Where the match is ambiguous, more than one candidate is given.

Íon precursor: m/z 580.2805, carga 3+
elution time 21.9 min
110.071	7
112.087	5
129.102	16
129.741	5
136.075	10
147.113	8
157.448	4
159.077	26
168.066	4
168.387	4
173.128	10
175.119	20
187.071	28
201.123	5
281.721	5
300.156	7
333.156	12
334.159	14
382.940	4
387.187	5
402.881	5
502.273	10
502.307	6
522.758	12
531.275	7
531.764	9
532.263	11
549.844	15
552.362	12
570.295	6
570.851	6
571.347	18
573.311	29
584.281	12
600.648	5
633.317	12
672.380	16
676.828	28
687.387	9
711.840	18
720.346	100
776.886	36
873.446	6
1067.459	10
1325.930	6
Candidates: {"DALSSVQESQVAQQAR and a sodium ion in place of a proton (+21.982 Da), position not fixed by the fragments": "90%"}
Taxon: Homo sapiens
Neutral mass: 1737.820 Da
Assignments: 112.087 [immonium R-17]; 159.077 [a2]; 173.128 [int. LS-28]; 175.119 [y1]; 187.071 [b2]; 201.123 [int. LS]; 300.156 [b3]; 387.187 [b4]; 502.273 [y4]; 573.311 [y5]; 633.317 [y11^2]; 672.380 [y6]; 676.828 [y12^2]; 711.840 [y13-17^2]; 720.346 [y13^2]; 776.886 [y14^2]; 1067.459 [b10]

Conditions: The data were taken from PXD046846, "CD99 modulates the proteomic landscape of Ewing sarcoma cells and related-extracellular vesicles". The sample was sourced from Homo sapiens. Conditions of this sample: strain: TC-71; material: extracellular vesicles from cell culture medium; health: Ewing sarcoma; medium: IMDM with 10% vesicle-depleted fetal bovine serum; time: 24 h conditioning; extract: RIPA lysate, tryptic digest. Cleavage enzyme: trypsin. The spectra were recorded on Q Exactive.